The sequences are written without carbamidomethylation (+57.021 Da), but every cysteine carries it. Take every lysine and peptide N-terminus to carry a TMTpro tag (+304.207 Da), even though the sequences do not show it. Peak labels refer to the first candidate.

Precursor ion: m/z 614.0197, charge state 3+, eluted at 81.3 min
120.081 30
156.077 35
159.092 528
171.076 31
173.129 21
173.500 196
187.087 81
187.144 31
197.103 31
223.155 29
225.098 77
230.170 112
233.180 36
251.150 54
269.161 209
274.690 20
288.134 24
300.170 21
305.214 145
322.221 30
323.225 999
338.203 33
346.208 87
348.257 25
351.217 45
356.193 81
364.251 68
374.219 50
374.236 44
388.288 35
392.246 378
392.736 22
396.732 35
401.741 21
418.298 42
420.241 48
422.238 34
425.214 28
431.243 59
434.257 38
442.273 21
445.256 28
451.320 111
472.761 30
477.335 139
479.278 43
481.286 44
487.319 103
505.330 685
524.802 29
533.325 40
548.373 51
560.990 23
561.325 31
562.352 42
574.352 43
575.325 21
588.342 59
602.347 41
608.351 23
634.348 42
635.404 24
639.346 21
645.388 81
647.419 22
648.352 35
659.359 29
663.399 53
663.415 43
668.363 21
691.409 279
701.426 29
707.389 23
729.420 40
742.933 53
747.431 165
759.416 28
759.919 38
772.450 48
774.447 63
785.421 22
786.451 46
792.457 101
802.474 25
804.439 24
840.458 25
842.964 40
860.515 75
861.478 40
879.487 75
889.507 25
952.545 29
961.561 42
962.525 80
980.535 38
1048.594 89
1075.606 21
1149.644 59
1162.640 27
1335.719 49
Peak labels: b2+ 505.33, imm. W 159.09, b4-H2O+ 747.43, tag ion 305.21, a2+ 477.34, y1+ 451.32, b2-H2O+ 487.32, y4+ 792.46, b6+ 1048.59, y3+ 645.39, y8+ 1335.72, b1+ 418.30, y4++ 396.73, imm. F 120.08, precursor-NH3+++ 608.35, y6+ 1075.61, y8++ 668.36
Call: LSLM[+15.9949]PWFHGK
Chance of being right: 90%
Close rivals: none close
PTMs: oxidation on M4; Molecular formula: C75[13C]14H136N16[15N]4O19S; Matched intensity: 31%; Bond coverage: 6 of 9; Neutral mass: 1839.037 Da; Order not fixed by the main ion series: L3-M4, P5-W6, H8-G9

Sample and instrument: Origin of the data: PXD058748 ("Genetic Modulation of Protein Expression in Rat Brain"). Organism: Rattus norvegicus. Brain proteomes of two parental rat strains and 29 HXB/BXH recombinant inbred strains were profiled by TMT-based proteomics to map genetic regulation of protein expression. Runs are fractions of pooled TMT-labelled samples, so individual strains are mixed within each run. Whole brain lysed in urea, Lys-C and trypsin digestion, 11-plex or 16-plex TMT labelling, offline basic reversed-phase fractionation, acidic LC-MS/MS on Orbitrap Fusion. Recorded for this sample: material: whole brain. Protein digestion was performed with trypsin. The instrument was Orbitrap Fusion, and the fragmentation method was HCD.